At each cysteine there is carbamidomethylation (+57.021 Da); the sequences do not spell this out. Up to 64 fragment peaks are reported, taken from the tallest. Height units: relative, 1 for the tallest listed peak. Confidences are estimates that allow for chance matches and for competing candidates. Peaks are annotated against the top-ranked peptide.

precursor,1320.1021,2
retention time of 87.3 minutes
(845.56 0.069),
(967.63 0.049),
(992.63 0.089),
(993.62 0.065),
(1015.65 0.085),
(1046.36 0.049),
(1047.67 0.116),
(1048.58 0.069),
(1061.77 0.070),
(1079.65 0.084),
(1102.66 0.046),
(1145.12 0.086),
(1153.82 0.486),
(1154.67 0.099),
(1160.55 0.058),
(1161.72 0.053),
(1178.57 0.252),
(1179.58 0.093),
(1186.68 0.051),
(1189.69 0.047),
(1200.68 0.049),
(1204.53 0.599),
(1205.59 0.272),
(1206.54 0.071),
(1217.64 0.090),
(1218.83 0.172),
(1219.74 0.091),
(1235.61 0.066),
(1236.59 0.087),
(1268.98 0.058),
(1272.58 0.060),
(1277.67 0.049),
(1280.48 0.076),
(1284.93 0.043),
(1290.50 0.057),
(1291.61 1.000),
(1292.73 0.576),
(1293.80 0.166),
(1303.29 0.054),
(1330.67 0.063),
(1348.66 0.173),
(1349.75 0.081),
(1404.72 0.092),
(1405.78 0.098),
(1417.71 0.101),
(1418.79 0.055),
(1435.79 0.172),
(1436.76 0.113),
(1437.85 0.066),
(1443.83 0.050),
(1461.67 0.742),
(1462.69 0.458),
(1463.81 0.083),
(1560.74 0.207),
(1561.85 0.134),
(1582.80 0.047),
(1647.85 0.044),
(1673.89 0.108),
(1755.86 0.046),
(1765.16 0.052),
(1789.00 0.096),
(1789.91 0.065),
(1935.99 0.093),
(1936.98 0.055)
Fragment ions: 1291.61: y12, 1461.67: y14, 1204.53: y11, 1292.73: y12 13C, 1153.82: y21^2, 1462.69: y14 13C, 1205.59: y11 13C, 1178.57: b10, 1560.74: y15, 1348.66: b12, 1435.79: b13, 1561.85: y15 13C, 1436.76: b13 13C, 1673.89: y16, 1417.71: b13-H2O, 1405.78: y13 13C, 1789.00: y17, 1179.58: b10 13C, 1935.99: y18, 1404.72: y13, 1217.64: b11-H2O, 992.63: y9, 1079.65: b9, 1349.75: b12 13C, 1061.77: y19^2, 1235.61: b11, 1789.91: y17 13C, 993.62: y9 13C, 1330.67: b12-H2O, 1160.55: b10-H2O, 1418.79: b13-H2O 13C, 1936.98: y18 13C, 1161.72: b10-H2O 13C, 1186.68: y11-H2O, 1443.83: y14-H2O, 1647.85: b15
Sequences that fit:
- MAMPSWFDIVGLSPDSQEDESGIK | 99%
Mods: none; Elemental formula: C115H175N27O40S2; Theoretical neutral mass: 2638.1931 Da; Error: -1.3 ppm; Explained intensity: 77%; Cleavages seen: 11 of 23; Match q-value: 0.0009; Taxon: Mus musculus; Cleavage: one end was not made by the enzyme

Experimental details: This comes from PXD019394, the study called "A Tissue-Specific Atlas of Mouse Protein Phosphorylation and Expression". Organism of origin: Mus musculus. The sample: run type: fraction series; material: brain; extract: whole proteome, in-gel tryptic digest; fraction: 11. Peptides were produced with trypsin as the protease. For these measurements the instrument was LTQ Orbitrap and fragmentation was done by CID. Low-resolution MS/MS; allow 0.5 m/z on fragment masses.